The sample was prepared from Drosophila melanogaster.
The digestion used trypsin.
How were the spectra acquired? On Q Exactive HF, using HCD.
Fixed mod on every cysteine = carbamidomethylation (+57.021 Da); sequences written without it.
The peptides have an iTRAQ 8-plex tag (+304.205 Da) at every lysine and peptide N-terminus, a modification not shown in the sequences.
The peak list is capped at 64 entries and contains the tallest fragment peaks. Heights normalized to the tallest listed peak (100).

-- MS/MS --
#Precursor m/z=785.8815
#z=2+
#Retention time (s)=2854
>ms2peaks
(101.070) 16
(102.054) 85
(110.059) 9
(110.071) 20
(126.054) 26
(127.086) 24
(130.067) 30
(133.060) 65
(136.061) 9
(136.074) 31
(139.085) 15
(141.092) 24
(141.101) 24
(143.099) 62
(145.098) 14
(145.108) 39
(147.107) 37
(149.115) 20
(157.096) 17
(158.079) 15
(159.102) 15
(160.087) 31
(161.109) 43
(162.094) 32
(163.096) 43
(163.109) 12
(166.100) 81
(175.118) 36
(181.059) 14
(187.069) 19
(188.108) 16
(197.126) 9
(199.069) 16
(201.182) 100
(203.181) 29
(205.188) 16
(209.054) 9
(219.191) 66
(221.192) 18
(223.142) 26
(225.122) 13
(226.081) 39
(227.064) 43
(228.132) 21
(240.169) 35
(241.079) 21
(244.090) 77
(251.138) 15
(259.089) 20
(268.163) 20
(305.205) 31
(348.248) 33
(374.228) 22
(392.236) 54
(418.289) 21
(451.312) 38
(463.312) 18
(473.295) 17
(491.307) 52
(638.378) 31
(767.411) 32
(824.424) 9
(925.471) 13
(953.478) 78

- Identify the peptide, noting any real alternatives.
  SVFEGELNEEN - very strong

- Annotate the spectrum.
  133.060  y1
392.236  b1
491.307  b2
638.378  b3
767.411  b4
824.424  b5
953.478  b6
244.090  y2-H2O
473.295  b2-H2O
463.312  a2
102.054  immonium E